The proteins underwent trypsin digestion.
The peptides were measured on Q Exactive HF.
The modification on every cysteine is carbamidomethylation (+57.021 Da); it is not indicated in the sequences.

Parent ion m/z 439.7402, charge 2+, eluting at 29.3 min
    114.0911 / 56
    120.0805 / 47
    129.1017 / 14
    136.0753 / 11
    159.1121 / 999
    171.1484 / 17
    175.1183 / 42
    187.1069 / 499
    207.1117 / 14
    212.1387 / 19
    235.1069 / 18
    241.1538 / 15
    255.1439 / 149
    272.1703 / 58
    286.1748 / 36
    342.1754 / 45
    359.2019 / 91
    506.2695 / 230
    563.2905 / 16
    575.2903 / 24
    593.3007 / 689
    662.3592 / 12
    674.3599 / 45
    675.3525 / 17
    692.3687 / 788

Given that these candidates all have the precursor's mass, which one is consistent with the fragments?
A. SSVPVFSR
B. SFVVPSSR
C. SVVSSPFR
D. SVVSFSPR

Answer: D

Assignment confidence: high
Fragment annotation:
ion	m/z
y1	175.1183
y2	272.1703
y3	359.2019
y4	506.2695
y5	593.3007
y6	692.3687
b2	187.1069
b3	286.1748
y2-NH3	255.1439
y3-NH3	342.1754
y5-H2O	575.2903
y6-H2O	674.3599
a2	159.1121
internal-SF-CO	207.1117
internal-SF	235.1069
F immonium	120.0805